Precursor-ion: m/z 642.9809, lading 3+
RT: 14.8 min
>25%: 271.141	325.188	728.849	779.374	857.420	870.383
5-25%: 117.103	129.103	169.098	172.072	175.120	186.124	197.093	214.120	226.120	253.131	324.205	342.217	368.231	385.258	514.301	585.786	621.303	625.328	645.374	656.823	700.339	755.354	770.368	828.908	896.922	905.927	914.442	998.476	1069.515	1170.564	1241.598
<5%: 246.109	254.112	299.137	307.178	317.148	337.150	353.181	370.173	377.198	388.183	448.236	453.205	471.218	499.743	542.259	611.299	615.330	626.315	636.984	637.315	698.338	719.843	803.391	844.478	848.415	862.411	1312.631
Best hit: VNGVTGSAATAKDGSYAMAR
Certainty: 0.90
Not ruled out: none in contention
Elemental formula: C79H131N25O29S | Calculated monoisotopic mass: 1925.9265 Da | Cleavages seen: 18 of 19 | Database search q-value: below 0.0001 | Protein's organism: Nitratidesulfovibrio vulgaris | Order taken from the database: M18-A19
Annotated peaks: int. NG 172.072; y1 175.120; a2 186.124; b2-NH3 197.093; b2 214.120; int. TGS 246.109; b3-H2O 253.131; b3-NH3 254.112; b3 271.141; int. TGSA 317.148; b4-NH3 353.181; y3 377.198; int. KDGS 388.183; y4 448.236; y9^2 499.743; y11^2 585.786; y5 611.299; y12^2 621.303; prec-H2O^3 636.984; prec-NH3^3 637.315; y13^2 656.823; y6 698.338; y14^2 700.339; y15-H2O^2 719.843; y15^2 728.849; y7 755.354; y16-H2O^2 770.368; y16^2 779.374; y17^2 828.908; y18-H2O^2 848.415; y18^2 857.420; y8 870.383; y19-NH3^2 905.927; y19^2 914.442; y9 998.476; y10 1069.515; y11 1170.564; y12 1241.598; y13 1312.631

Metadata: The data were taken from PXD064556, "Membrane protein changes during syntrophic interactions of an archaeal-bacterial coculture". The study covers Nitratidesulfovibrio vulgaris str. Hildenborough and Methanococcus maripaludis S2. Sample conditions: material: whole cells; medium: CCMA medium, anaerobic, 37 °C; time: stationary phase. enzyme=trypsin. Which instrument and fragmentation? Orbitrap Exploris 480 and HCD.